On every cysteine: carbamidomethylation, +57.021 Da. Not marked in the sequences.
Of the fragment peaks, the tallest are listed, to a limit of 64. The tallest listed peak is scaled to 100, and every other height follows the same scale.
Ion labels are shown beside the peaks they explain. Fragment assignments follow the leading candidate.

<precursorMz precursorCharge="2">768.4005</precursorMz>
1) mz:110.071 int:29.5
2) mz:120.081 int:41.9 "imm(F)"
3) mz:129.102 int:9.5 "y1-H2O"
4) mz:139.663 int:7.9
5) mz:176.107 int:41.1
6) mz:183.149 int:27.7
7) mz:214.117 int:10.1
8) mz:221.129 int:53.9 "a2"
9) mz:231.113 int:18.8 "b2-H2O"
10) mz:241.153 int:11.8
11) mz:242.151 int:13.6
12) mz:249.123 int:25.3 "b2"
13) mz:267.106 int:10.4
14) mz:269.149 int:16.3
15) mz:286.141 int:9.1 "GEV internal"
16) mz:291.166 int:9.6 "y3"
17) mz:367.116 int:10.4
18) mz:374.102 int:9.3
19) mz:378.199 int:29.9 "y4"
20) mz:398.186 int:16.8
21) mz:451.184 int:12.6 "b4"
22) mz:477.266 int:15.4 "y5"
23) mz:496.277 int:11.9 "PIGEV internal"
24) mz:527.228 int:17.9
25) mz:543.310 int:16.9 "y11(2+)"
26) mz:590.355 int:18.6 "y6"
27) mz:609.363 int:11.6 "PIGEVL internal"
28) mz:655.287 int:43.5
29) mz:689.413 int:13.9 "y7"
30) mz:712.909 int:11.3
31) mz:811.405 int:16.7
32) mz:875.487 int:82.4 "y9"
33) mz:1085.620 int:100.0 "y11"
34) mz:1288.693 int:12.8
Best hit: FTSDPIGEVLVSSGK [0.99]
Modified residues: none; Elemental formula: C68H110N16O24; Calculated monoisotopic mass: 1534.7879 Da; Cleavages seen: 8 of 14; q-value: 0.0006; Order not shown by the fragments: F1-T2, S3-D4, P5-I6, G7-E8, S13-K15

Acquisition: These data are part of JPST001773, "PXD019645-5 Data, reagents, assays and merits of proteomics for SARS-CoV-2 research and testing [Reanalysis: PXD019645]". The protease used was trypsin. MS/MS acquired on Orbitrap Fusion Lumos.